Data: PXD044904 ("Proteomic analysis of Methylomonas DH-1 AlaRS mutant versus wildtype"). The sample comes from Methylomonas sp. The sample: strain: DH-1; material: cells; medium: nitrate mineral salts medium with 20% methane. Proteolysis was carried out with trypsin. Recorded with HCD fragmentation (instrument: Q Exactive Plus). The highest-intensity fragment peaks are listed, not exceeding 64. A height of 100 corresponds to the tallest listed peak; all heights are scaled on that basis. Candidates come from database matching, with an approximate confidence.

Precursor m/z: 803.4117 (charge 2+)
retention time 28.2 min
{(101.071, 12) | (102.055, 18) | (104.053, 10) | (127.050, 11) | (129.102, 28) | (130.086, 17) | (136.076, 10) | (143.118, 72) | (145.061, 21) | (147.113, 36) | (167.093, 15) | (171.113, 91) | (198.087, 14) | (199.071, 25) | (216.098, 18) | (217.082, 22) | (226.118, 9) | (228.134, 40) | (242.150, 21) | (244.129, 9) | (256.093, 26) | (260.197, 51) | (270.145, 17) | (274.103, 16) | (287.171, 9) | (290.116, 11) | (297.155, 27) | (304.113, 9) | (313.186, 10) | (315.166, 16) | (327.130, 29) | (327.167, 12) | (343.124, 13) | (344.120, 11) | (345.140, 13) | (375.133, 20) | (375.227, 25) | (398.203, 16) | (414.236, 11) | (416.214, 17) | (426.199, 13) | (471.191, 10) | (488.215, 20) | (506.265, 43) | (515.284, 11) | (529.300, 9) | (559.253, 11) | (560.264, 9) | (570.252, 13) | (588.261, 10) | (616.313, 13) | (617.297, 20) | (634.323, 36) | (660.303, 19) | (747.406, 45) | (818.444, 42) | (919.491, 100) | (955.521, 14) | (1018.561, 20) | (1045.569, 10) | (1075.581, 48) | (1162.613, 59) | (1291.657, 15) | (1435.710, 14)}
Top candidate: VAGSESGVTALQMDIK - 0.99
PTMs: none
Theoretical neutral mass: 1604.8080 Da
Error: +0.5 ppm
Explained intensity: 84%
Residues whose order the peaks leave open: V1-A2
Peak labels:
imm Q: 101.071
imm E: 102.055
imm M: 104.053
int(GS-H2O): 127.050
y1-H2O+: 129.102
y1-NH3+: 130.086
a2+: 143.118
int(GS): 145.061
y1+: 147.113
b2+: 171.113
int(AGS-H2O): 198.087
int(SE-H2O): 199.071
int(AGS): 216.098
int(SE): 217.082
int(SGV-H2O): 226.118
b3+: 228.134
int(LQ): 242.150
int(SGV): 244.129
int(GSE-H2O): 256.093
y2+: 260.197
int(GSE): 274.103
a4+: 287.171
b4-H2O+: 297.155
int(SES): 304.113
int(ALQ): 313.186
b4+: 315.166
int(AGSE): 345.140
int(QMD): 375.133
y3+: 375.227
int(TALQ): 414.236
b5-H2O+: 426.199
int(LQMD): 488.215
y4+: 506.265
a7+: 560.264
b7-H2O+: 570.252
b7+: 588.261
y5-H2O+: 616.313
y5-NH3+: 617.297
y5+: 634.323
y6+: 747.406
y7+: 818.444
y8+: 919.491
y9+: 1018.561
y10+: 1075.581
y11+: 1162.613
y12+: 1291.657
y14+: 1435.710